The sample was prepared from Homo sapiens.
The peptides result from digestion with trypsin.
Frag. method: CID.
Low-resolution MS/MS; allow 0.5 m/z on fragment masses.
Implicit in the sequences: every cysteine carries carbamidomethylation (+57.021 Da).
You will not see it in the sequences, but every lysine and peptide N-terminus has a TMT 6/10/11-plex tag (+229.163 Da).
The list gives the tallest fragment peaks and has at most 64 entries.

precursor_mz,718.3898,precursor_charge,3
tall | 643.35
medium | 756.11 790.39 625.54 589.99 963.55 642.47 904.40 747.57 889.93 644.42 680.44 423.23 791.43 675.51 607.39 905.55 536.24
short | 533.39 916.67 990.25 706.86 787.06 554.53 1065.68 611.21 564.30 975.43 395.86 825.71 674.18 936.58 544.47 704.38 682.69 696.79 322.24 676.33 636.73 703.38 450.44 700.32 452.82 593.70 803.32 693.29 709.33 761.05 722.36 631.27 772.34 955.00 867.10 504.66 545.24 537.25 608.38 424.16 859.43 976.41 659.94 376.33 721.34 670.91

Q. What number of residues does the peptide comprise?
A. Length: 17 residues.

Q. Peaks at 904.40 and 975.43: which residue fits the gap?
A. The two peaks differ by 71.03; this matches alanine (A), residue mass 71.04.

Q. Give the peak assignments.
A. 322.24 -> y(2) +FR | 564.30 -> y(4) +NQ | 693.29 -> y(5) +E | 790.39 -> y(6) +P | 904.40 -> y(7) +N | 975.43 -> y(8) +A | 756.11 -> y(13)^2 | 544.47 -> b(3) +SNL | 643.35 -> b(4) +V | 936.58 -> b(7) +PPV | 1065.68 -> b(8) +E | 533.39 -> b(8)^2 | 589.99 -> b(9)^2 +L | 625.54 -> b(10)^2 +A | 916.67 -> b(15)^2 | 990.25 -> b(16)^2 +F | 772.34 -> y(6)-18 | 536.24 -> y(9)-17^2 or y(9)-18^2 | 644.42 -> b(4) 13C | 791.43 -> y(6) 13C | 905.55 -> y(7) 13C | 976.41 -> y(8) 13C

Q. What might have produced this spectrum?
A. SNLVPPVELANPENQFR
Confidence: 99%

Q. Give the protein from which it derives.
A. Guanine nucleotide-binding protein G(s) subunit alpha isoforms short (GNAS, P63092), residues 111 to 127.

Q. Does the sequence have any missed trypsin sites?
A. None present.